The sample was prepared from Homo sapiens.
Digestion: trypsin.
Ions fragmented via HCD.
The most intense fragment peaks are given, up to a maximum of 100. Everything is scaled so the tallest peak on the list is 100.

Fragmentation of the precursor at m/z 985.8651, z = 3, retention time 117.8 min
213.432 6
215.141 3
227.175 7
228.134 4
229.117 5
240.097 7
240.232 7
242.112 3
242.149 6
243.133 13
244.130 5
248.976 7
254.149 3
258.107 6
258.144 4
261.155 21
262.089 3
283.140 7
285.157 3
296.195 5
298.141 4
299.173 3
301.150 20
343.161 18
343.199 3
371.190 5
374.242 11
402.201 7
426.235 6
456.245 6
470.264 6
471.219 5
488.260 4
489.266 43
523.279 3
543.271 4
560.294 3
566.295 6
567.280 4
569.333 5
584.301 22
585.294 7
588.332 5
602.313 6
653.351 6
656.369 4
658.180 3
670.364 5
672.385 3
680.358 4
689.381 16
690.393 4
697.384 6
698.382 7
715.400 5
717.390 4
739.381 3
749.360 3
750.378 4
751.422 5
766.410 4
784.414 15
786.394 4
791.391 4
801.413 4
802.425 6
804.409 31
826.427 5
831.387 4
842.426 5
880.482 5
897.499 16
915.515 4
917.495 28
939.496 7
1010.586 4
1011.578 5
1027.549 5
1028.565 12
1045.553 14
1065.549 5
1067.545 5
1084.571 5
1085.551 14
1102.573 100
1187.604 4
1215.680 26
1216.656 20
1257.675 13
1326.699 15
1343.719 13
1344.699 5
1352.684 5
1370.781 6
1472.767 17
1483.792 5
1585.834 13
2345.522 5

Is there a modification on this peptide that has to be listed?
No, there is none to report.

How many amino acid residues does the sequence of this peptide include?
The peptide is 27 residues long.

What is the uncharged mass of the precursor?
It is 2954.573 Da, since (m/z − 1.00728) × 3 gives that value.

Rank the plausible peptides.
- NSVTSLLSIINDLLEQLGQLDTVDLNK (confidence 0.99)

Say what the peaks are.
215.141 [int LE-28], 227.175 [int LL], 228.134 [int IN], 229.117 [int DL], 240.097 [int EQ-18], 242.149 [int QL], 243.133 [int LE], 244.130 [y2-17], 258.107 [int EQ], 261.155 [y2], 283.140 [b3-18], 299.173 [int QLG], 301.150 [b3], 343.161 [int IND], 371.190 [int LEQ], 374.242 [y3], 402.201 [b4], 456.245 [int IIND], 471.219 [b5-18], 489.266 [y4], 523.279 [y9^2], 543.271 [y10-17^2], 584.301 [b6-18], 585.294 [b6-17], 588.332 [y5], 602.313 [b6], 689.381 [y6], 697.384 [b7-18], 698.382 [b7-17], 715.400 [b7], 784.414 [b8-18], 786.394 [y7-18], 802.425 [b8], 804.409 [y7], 897.499 [b9-18], 915.515 [b9], 917.495 [y8], 1010.586 [b10-18], 1011.578 [b10-17], 1027.549 [y9-18], 1045.553 [y9], 1084.571 [y10-18], 1085.551 [y10-17], 1102.573 [y10], 1257.675 [b12], 1326.699 [y12-17], 1343.719 [y12], 1472.767 [y13], 1585.834 [y14]

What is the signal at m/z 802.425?
At m/z 802.425 the ion is b8, which denotes the first 8 residues (NSVTSLLS), charge 1+.

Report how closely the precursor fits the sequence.
Calculated m/z: 985.8677; error: -2.6 ppm.

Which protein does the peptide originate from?
Laminin subunit gamma-1 (LAMC1, P11047), residues 1508 to 1534.

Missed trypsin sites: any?
Count: 0.